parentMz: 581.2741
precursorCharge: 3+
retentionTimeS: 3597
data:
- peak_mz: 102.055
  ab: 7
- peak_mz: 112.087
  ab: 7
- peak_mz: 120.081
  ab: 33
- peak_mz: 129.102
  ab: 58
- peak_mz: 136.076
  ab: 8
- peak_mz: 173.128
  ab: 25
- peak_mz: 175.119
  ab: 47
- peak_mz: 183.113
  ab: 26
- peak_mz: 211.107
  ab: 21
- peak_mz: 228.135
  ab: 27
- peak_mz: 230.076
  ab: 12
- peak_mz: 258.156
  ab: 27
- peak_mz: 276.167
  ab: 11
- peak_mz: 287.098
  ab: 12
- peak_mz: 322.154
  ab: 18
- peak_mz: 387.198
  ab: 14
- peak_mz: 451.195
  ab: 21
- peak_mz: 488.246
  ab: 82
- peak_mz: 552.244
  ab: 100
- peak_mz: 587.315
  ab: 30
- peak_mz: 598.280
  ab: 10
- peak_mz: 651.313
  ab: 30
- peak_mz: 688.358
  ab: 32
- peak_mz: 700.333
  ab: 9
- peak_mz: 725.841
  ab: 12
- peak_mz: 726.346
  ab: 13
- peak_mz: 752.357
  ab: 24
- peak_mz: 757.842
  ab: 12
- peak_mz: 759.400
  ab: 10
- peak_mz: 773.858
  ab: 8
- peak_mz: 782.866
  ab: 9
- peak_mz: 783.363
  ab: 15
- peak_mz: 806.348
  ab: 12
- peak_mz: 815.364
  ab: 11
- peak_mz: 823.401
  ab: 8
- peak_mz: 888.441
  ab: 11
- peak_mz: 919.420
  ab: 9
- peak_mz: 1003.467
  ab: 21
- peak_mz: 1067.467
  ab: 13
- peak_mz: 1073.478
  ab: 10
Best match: LNDGFKDEATVTEM[+15.9949]R, probability 0.99
Intensity explained: 80% | Bonds covered: 11 of 14 | From protein: Solute carrier family 12 member 3 (Slc12a3, P59158) | Residues: 901-915 | Taxon: Mus musculus | Precursor neutral mass: 1740.800 Da
Marked peaks: y1 +R 175.119, y2 +M[+15.9949] 322.154, y3 +E 451.195, y4 +T 552.244, y5 +V 651.313, y6 +T 752.357, y7 +A 823.401, y9 +DE 1067.467, y10(2+) +K 598.280, y12(2+) +GF 700.333, y13(2+) +D 757.842, b2 +LN 228.135, b8 919.420, y2-CH4SO 258.156, y3-CH4SO 387.198, y4-CH4SO 488.246, y5-CH4SO 587.315, y6-CH4SO 688.358, y7-CH4SO 759.400, y8-CH4SO 888.441, y9-CH4SO 1003.467, y13-CH4SO(2+) 725.841, y14-NH3(2+) 806.348, b2-NH3 211.107, b10-H2O 1073.478, internal ND 230.076, internal NDG 287.098, immonium E 102.055, immonium R-NH3 112.087, immonium F 120.081, y13-CH4SO(2+) isotope 726.346

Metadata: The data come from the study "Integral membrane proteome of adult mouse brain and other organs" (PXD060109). The sample was taken from Mus musculus. Conditions of this sample: genotype: wild type; material: kidney; extract: integral membrane fraction (carbonate-extracted); time: adult. Digestion of the proteins employed trypsin.